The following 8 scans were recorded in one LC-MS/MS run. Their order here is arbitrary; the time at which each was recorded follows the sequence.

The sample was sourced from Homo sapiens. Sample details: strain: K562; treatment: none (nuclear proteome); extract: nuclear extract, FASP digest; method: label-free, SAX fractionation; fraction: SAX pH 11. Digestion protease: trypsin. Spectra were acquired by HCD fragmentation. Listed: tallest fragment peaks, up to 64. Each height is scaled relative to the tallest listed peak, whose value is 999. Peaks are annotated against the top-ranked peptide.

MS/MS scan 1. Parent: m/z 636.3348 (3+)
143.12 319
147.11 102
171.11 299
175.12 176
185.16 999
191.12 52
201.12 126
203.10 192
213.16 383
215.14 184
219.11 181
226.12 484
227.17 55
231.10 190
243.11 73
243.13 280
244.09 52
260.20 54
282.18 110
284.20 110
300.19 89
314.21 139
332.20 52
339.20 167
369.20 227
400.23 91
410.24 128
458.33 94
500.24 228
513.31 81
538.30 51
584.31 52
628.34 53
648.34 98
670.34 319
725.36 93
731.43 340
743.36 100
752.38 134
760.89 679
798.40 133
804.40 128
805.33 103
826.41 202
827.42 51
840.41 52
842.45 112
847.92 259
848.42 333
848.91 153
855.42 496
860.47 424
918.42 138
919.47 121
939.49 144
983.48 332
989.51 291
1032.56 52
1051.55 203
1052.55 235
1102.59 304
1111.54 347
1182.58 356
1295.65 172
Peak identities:
175.12 y1 +R
369.20 y3 +GH
500.24 y4 +M
670.34 y6 +GL
798.40 y7 +Q
855.42 y8 +G
983.48 y9 +Q
1111.54 y10 +Q
1182.58 y11 +A
1295.65 y12 +L
648.34 y12++
760.89 y14++ +PQ
804.40 y15++ +S
847.92 y16++ +S
213.16 b2 +VL
300.19 b3 +S
752.38 y14-NH3++
282.18 b3-H2O
185.16 a2
143.12 int GL-CO
171.11 int GL
201.12 int LS
226.12 int PQ
243.11 int GQG
339.20 int PQL
410.24 int PQLA
538.30 int PQLAQ
848.42 y16++ M+1
First choice: VLSSPQLAQQGQGLMGHR
Reliability: 99%
Eluted at 134.1 min

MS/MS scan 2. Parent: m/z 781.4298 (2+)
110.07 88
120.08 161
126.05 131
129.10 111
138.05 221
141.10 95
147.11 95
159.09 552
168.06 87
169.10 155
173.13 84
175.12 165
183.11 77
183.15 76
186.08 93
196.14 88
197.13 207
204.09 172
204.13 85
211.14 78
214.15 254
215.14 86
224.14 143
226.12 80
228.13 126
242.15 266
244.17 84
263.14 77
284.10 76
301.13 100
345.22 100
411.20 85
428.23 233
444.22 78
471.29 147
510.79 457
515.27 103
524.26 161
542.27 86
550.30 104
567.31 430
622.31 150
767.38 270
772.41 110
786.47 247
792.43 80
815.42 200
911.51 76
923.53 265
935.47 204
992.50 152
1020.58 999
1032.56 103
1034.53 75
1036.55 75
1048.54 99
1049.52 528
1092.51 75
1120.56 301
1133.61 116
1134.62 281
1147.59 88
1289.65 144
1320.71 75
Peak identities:
147.11 y1 +K
204.13 y2 +G
471.29 y5 +GPL
923.53 y9
1020.58 y10 +P
510.79 y10++
1134.62 y11 +N
1320.71 y12 +W
242.15 b2 +QL
428.23 b3 +W
542.27 b4 +N
129.10 y1-H2O
224.14 b2-H2O
411.20 b3-NH3
524.26 b4-H2O
214.15 a2
183.15 int PL-CO
211.14 int PL
226.12 int PQ
228.13 int QV
301.13 int WN
159.09 immonium W
First choice: QLWNPPQVQGPLGK
Reliability: 99%
Eluted at 203.9 min

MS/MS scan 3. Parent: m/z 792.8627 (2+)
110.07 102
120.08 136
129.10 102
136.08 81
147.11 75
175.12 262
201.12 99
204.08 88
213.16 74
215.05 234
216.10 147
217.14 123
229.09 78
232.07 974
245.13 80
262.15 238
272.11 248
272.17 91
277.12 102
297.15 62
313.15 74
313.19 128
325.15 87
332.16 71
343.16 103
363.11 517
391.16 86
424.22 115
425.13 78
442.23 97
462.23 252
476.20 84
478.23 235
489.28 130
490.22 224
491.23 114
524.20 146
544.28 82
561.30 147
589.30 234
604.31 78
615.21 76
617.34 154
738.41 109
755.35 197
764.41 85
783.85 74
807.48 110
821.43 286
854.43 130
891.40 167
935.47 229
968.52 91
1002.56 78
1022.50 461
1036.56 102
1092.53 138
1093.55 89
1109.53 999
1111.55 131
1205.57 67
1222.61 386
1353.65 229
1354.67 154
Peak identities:
175.12 y1 +R
262.15 y2 +S
489.28 y4 +NI
617.34 y5 +Q
764.41 y6 +F
821.43 y7 +G
935.47 y8 +N
1022.50 y9 +S
1109.53 y10 +S
1222.61 y11 +L
1353.65 y12 +M
232.07 b2 +AC[+57.0215]
363.11 b3 +M
476.20 b4 +L
204.08 a2
783.85 precursor-H2O++
201.12 int LS
217.14 int ML-CO
245.13 int ML
332.16 int MLS
120.08 immonium F
First choice: AC[+57.0215]MLSSNGFQNISR
Reliability: 99%
Eluted at 144.8 min

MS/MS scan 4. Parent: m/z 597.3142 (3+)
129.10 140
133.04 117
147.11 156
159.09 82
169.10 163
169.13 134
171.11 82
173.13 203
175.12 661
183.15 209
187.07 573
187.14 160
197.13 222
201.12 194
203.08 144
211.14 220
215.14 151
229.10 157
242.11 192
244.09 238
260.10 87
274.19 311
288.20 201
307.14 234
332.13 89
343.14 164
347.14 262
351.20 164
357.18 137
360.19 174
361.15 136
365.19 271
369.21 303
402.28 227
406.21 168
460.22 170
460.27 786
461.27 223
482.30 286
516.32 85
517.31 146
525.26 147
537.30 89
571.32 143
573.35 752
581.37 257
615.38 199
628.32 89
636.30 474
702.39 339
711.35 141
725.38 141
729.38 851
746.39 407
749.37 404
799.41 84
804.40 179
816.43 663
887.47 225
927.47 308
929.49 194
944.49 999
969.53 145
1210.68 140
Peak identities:
175.12 y1 +R
274.19 y2 +V
460.27 y3 +W
573.35 y4 +I
702.39 y5 +E
816.43 y6 +N
887.47 y7 +A
944.49 y8 +G
201.12 b2 +LS
361.15 b3 +C[+57.0215]
460.22 b4 +V
799.41 y6-NH3
927.47 y8-NH3
343.14 b3-H2O
173.13 a2
347.14 int SC[+57.0215]V
357.18 int NEI
133.04 immonium C(cam)
159.09 immonium W
First choice: LSC[+57.0215]VISSVGANEIWVR
Reliability: 99%
Eluted at 237.5 min

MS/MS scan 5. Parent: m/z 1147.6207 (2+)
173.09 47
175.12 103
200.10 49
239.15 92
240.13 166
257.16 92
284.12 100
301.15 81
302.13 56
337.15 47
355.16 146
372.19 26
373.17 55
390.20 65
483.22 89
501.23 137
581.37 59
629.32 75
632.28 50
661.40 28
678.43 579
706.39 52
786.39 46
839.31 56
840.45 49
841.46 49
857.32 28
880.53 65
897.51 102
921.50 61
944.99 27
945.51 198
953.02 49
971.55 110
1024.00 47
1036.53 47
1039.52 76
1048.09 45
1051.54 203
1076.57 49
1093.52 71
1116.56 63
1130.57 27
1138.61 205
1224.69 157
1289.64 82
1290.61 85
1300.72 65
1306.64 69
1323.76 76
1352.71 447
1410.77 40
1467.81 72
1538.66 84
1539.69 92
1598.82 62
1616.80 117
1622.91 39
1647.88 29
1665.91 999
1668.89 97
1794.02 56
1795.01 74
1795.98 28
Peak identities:
175.12 y1 +R
581.37 y5
678.43 y6 +P
880.53 y8 +TT
1224.69 y12
1323.76 y13 +V
1467.81 y15 +GS
1665.91 y17 +PT
1794.02 y18 +K
897.51 y18++
302.13 b3 +EAT
373.17 b4 +A
501.23 b5 +Q
629.32 b6 +K
1616.80 b17
257.16 y2-NH3
661.40 y6-NH3
1647.88 y17-H2O
953.02 y19-NH3++
284.12 b3-H2O
355.16 b4-H2O
483.22 b5-H2O
173.09 a2
1138.61 precursor-H2O++
200.10 int AQ
301.15 int TAQ
372.19 int ATAQ
1795.01 y18 M+1
First choice: EATAQKPTGSVGSTVTTPPPLVR
Reliability: 99%
Eluted at 126.2 min

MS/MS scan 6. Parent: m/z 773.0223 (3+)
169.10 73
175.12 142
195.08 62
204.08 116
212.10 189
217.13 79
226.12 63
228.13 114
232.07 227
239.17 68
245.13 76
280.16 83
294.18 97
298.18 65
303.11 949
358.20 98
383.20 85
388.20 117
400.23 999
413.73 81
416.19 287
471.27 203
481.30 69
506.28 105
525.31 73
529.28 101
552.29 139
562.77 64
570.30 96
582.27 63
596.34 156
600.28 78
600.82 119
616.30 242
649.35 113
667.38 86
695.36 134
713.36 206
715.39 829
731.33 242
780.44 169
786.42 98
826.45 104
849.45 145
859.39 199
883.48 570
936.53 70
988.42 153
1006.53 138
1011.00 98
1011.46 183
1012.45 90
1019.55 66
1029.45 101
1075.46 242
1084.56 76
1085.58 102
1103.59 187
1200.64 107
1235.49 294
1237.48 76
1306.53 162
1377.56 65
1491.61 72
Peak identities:
175.12 y1 +R
400.23 y4 +PGA
616.30 y6 +SE
731.33 y7 +D
859.39 y8 +Q
1075.46 y10 +SE
1235.49 y11 +C[+57.0215]
1306.53 y12 +A
1377.56 y13 +A
1491.61 y14 +N
232.07 b2 +C[+57.0215]A
303.11 b3 +A
416.19 b4 +I
600.28 b6 +PS
713.36 b7 +L
826.45 b8 +L
383.20 y4-NH3
582.27 b6-H2O
204.08 a2
388.20 a4
226.12 int PGA
228.13 int LN
280.16 int IPS-H2O
298.18 int IPS
596.34 int PSLLNA
First choice: C[+57.0215]AAIPSLLNAAC[+57.0215]SEQDSEPGAR
Reliability: 99%
Eluted at 211.1 min

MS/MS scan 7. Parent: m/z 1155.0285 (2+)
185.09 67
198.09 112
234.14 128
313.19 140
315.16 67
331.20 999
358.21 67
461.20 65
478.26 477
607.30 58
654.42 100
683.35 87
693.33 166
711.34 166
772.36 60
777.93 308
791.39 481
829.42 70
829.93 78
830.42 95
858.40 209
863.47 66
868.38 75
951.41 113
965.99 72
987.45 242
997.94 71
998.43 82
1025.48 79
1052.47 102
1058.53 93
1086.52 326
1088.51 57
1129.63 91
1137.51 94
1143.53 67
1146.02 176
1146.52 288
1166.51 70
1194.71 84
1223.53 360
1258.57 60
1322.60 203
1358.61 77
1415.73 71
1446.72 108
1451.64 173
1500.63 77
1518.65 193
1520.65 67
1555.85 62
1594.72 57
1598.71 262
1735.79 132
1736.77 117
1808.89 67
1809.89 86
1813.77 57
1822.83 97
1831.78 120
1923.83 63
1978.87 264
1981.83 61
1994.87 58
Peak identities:
234.14 y2 +SK
331.20 y3 +P
478.26 y4 +F
607.30 y5 +E
791.39 y7 +PS
951.41 y8 +C[+57.0215]
1052.47 y9 +T
1166.51 y10 +N
1223.53 y11 +G
1322.60 y12 +V
1451.64 y13 +E
1598.71 y14 +F
1735.79 y15 +H
868.38 y15++
1923.83 y17 +TS
1994.87 y18 +A
997.94 y18++
315.16 b4
711.34 b8
858.40 b9 +F
987.45 b10 +E
1086.52 b11 +V
1143.53 b12 +G
1358.61 b14 +NT
1518.65 b15 +C[+57.0215]
1831.78 b18 +PSE
1978.87 b19 +F
313.19 y3-H2O
198.09 b3-H2O
693.33 b8-H2O
1500.63 b15-H2O
1813.77 b18-H2O
683.35 a8
830.42 a9
1058.53 a11
1146.02 precursor-H2O++
1146.52 precursor-NH3++
185.09 int PS
461.20 int PSEF
First choice: GSAVATSHFEVGNTC[+57.0215]PSEFPSK
Reliability: 99%
Eluted at 139.0 min

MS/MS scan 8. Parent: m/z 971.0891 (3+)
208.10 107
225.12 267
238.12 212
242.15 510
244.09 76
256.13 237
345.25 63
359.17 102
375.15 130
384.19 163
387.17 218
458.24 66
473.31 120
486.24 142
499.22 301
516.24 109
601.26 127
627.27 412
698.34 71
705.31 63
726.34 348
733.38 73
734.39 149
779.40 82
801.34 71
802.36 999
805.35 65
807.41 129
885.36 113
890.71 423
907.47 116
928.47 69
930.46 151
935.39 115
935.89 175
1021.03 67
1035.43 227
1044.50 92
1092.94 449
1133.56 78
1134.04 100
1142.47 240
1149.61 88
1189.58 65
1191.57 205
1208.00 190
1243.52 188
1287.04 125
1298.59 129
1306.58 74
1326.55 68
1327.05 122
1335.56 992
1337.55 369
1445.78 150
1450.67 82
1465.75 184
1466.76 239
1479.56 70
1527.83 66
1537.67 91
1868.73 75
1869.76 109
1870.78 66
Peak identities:
705.31 y6
802.36 y7 +P
930.46 y8 +K
1044.50 y9 +N
1191.57 y10 +F
1306.58 y11 +D
1537.67 y13 +AC[+57.0215]
1869.76 y16 +TC[+57.0215]A
935.39 y16++
1035.43 y18++ +EA
1092.94 y19++ +D
1142.47 y20++ +V
1208.00 y21++ +M
1243.52 y22++ +A
1287.04 y23++ +S
1335.56 y24++ +P
890.71 y24+++
242.15 b2 +LQ
1326.55 y24-H2O++
1327.05 y24-NH3++
225.12 b2-NH3
238.12 int PSA-H2O
256.13 int PSA
384.19 int QPSA
387.17 int PSAM
486.24 int PSAMV
601.26 int PSAMVD
935.89 y16++ M+1
First choice: LQPSAMVDEATC[+57.0215]AAC[+57.0215]DFNKPGANC[+57.0215]QR
Reliability: 99%
Eluted at 215.8 min